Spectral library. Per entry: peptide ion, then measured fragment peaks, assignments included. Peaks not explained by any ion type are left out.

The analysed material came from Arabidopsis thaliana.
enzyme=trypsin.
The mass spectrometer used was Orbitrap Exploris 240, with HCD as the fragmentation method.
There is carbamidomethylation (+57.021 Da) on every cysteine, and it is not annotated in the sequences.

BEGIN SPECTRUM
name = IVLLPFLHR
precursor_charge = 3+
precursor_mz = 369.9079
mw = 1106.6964
#mz	Abundance	Annotation
110.072	0.05	H immonium
120.081	0.55	F immonium
175.120	0.25	y1
183.150	0.05	LP-28 internal
185.165	1.00	a2
199.181	0.44	LL-28 internal
211.145	0.04	LP internal
213.135	0.03	y3^2+
213.161	0.47	b2
217.134	0.19	PF-28 internal
227.177	0.07	LL internal
245.130	0.10	PF internal
286.671	0.03	y4^2+
295.152	0.03	y2-17
312.179	0.11	y2
326.245	0.05	b3
335.196	0.76	y5^2+
391.739	0.06	y6^2+
425.263	0.25	y3
572.332	0.29	y4
652.357	0.03	y5-17
669.385	0.90	y5
782.471	0.10	y6
END SPECTRUM
Confidence in the match: secure, 99%

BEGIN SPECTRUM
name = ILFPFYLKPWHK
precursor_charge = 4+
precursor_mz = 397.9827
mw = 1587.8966
#mz	Abundance	Annotation
110.072	0.07	H immonium
120.081	1.00	F immonium
129.103	0.33	y1-18
130.087	0.03	y1-17
136.076	0.31	Y immonium
147.113	0.07	y1
159.092	0.04	W immonium
199.181	0.14	a2
217.135	0.10	FP-28 internal
227.176	0.11	b2
233.165	0.18	LF-28 internal
245.129	0.08	FP internal
261.160	0.07	LF internal
266.163	0.03	y2-18
284.173	0.05	y2
374.245	0.04	b3
408.191	0.03	PFY internal
486.276	0.06	y7^2+
559.813	0.03	y8^2+
567.305	0.15	y4
608.343	0.04	y9^2+
695.403	0.04	y5
808.480	0.03	y6
END SPECTRUM
Confidence in the match: secure, 99%